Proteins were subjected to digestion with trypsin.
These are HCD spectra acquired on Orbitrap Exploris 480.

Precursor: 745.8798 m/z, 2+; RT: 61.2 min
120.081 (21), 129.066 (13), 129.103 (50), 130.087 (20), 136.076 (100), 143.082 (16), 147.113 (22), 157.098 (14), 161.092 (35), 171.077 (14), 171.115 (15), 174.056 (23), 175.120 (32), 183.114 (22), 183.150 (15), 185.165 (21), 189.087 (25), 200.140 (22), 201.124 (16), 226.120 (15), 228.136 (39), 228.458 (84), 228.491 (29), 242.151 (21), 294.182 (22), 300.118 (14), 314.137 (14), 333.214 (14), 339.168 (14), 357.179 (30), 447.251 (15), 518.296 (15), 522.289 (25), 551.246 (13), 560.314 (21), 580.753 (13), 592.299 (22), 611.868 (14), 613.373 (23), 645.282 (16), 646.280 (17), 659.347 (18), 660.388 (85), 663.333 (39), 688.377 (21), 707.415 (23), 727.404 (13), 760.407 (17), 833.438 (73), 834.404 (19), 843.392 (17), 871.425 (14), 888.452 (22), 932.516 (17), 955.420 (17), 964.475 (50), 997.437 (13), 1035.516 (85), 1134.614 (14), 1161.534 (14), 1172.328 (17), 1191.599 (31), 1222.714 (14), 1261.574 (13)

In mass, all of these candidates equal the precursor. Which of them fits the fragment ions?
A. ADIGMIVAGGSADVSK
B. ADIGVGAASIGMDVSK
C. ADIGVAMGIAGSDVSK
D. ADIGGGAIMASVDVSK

Option C.

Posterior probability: 0.99
Annotated peaks: y1-H2O+ = 129.10, y1-NH3+ = 130.09, y1+ = 147.11, internal GVA = 228.14, internal GIA = 242.15, y3+ = 333.21, b4-H2O+ = 339.17, b4+ = 357.18, y6+ = 592.30, y7+ = 663.33, y9+ = 833.44, y10+ = 964.48, y11+ = 1035.52, y13+ = 1191.60